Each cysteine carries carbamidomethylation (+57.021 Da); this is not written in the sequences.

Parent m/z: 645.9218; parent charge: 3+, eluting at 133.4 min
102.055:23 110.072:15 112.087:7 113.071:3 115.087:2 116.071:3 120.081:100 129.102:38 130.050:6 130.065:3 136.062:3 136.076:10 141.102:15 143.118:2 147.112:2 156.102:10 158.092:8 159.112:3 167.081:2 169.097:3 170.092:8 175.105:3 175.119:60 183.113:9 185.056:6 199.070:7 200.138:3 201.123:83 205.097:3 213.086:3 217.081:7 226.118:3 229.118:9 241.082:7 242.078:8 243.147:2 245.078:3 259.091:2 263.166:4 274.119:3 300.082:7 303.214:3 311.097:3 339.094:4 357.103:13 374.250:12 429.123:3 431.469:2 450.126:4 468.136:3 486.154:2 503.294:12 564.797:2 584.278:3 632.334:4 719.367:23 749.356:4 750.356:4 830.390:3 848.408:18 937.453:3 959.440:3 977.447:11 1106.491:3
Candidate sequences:
#1 DLFGS[Phospho]DDEEESEEAKR - 99%
Mods: phosphorylation on S5; Molecular formula: C75H115N20O38P; Theoretical neutral mass: 1934.7419 Da; Protein: Elongation factor 1-beta (EEF1B2, P24534); Residues: 102-117; Protein's organism: Homo sapiens; Observed mass: 1934.744 Da; Peptide ends: one end was not made by the enzyme; Residues whose order the peaks leave open: D1-L2, F3-D7
Peak identities: {"y1": 175.12, "y2": 303.21, "y3": 374.25, "y4": 503.29, "y5": 632.33, "y6": 719.37, "y7": 848.41, "y8": 977.45, "y9": 1106.49, "b2": 229.12, "y1-NH3": 158.09, "y4-H2O++": 243.15, "y7-H2O": 830.39, "y8-H2O": 959.44, "a2": 201.12, "internal ES-H2O": 199.07, "internal AK": 200.14, "internal FG": 205.10, "internal ES": 217.08, "internal EE-H2O": 241.08, "internal DE": 245.08, "internal EE": 259.09, "imm. E": 102.06, "imm. R-NH3": 112.09, "imm. F": 120.08}

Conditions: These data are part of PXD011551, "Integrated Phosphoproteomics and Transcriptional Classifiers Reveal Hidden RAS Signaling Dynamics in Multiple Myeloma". Sample origin: Homo sapiens. Conditions of this sample: health: multiple myeloma; strain: MM.1S; extract: phosphopeptide enrichment (Fe3+-IMAC). Proteins were subjected to digestion with trypsin. Mass spectrometer Q Exactive Plus, fragmentation HCD.